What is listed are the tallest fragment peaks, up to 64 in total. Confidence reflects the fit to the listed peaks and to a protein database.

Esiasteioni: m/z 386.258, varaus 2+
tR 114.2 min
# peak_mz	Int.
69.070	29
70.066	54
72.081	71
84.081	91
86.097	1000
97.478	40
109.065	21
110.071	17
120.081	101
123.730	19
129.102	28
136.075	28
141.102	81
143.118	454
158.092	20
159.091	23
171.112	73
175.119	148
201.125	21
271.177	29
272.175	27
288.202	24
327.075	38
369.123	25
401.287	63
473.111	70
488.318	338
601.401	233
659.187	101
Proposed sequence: GLLSIIR
Confidence: 65%
Next best: GLISLLR (30%)
Precursor neutral mass: 770.501 Da
Ion assignments for the leading candidate: 86.10 = Imm-L/I | 143.12 = a2+ | 488.32 = y4+ | 601.40 = y5+ | 175.12 = y1+ | 171.11 = b2+ | 401.29 = y3+ | 271.18 = y2-NH3+ | 288.20 = y2+ | 201.13 = int(LS) | 158.09 = y1-NH3+

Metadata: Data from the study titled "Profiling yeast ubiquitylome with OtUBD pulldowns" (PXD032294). Organism of origin: Saccharomyces cerevisiae. Sample details: material: whole cell lysate, affinity pulldown eluate; medium: YPD; time: mid-exponential phase. Protein cleavage by trypsin. Spectra were acquired on Q Exactive.